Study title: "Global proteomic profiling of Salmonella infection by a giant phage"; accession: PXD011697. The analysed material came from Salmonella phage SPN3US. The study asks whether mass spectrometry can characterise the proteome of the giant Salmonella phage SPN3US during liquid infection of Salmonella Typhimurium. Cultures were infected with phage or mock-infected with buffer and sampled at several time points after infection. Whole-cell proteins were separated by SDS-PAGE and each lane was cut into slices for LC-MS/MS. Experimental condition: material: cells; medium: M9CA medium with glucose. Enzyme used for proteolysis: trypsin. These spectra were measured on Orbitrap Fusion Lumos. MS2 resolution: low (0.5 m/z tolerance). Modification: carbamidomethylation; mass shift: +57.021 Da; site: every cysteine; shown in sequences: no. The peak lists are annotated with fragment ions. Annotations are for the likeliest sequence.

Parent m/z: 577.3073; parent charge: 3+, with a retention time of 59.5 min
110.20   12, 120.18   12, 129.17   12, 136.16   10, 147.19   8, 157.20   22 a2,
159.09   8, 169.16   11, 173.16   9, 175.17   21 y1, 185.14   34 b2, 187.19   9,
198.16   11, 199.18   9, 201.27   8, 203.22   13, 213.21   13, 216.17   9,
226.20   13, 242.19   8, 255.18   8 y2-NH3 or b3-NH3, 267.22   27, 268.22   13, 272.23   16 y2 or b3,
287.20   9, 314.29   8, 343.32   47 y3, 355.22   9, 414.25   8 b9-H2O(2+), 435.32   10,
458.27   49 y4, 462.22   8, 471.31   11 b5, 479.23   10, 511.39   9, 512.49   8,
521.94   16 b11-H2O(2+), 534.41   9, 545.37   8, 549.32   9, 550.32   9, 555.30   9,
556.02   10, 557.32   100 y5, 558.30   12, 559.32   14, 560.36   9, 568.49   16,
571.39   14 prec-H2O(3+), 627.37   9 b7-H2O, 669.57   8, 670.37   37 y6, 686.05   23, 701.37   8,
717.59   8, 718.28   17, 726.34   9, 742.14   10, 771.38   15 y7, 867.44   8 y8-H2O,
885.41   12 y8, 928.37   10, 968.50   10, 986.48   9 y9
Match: IASAQSSVTNTLVDAPR [0.99]
Error: -0.3 ppm
Explained intensity: 47%
From protein: Uncharacterized protein (SPN3US_0169, G5DER2)
Position in protein: 1000-1016
Observed mass: 1728.900 Da
Order taken from the database: I1-A2, S3-Q5, S6-V8, A15-P16